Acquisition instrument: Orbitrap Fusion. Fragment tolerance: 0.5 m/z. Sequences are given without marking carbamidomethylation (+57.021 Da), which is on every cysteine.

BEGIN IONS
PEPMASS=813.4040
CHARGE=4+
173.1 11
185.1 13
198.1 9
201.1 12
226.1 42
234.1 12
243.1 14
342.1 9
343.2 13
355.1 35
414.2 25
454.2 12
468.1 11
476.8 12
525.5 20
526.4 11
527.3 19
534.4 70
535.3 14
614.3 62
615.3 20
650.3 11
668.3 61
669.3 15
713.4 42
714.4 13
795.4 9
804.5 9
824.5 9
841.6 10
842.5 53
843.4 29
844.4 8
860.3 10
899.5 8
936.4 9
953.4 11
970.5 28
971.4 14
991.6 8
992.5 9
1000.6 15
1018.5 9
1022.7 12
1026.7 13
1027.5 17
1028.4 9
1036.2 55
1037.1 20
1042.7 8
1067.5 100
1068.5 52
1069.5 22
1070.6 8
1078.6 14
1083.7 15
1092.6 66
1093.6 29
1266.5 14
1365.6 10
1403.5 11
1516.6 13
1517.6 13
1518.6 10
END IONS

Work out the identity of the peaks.
185.1 y1, 343.2 y3, 414.2 y4, 527.3 y5, 614.3 y6, 713.4 y7, 842.5 y8, 970.5 y9, 1067.5 y10, 534.4 y10^2, 201.1 b2, 668.3 b6, 899.5 b15^2, 1000.6 b17^2, 1036.2 b18^2, 1092.6 b19^2, 824.5 y8-18, 953.4 y9-17, 650.3 b6-18, 991.6 b17-18^2, 1083.7 b19-18^2, 173.1 a2, 615.3 y6 iso1, 669.3 b6 iso1, 714.4 y7 iso1, 843.4 y8 iso1, 971.4 y9 iso1, 1068.5 y10 iso1

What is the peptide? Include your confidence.
1. VTTDK[Label:13C(6)15N(2)]DPK[Label:13C(6)15N(2)]EEK[Label:13C(6)15N(2)]EEEDDSALPQEVSIAASR[Label:13C(6)15N(4)] (almost certain, 99%)